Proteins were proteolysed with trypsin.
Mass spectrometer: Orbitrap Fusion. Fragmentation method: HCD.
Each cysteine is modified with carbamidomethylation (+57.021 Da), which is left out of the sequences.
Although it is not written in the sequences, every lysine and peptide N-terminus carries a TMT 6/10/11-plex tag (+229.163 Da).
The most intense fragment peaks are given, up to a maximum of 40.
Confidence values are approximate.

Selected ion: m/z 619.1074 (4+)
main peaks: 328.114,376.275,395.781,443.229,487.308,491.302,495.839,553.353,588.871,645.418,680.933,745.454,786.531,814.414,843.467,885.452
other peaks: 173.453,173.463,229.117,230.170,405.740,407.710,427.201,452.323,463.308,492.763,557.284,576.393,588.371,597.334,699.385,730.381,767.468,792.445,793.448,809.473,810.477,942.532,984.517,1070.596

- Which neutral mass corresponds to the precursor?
  First m/z − 1.00728, then × 4: 2472.400 Da.

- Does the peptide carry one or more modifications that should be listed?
  No modification to report.

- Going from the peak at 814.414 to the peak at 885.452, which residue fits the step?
  Taking the difference yields 71.038, in agreement with alanine (A), residue mass 71.037.

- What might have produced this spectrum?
  #1 GTVPDDAVEALADSLGKK (99%)

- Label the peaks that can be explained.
  885.45: b7+, 588.87: y7++, 553.35: y6++, 745.45: y10++, 487.31: b3+, 645.42: y8++, 680.93: y9++, 814.41: b6+, 495.84: y5++, 395.78: y3++, 376.28: y1+, 328.11: int. PDD, 230.17: intact tag, 984.52: b8+, 229.12: int. VE, 452.32: y4++, 699.39: b5+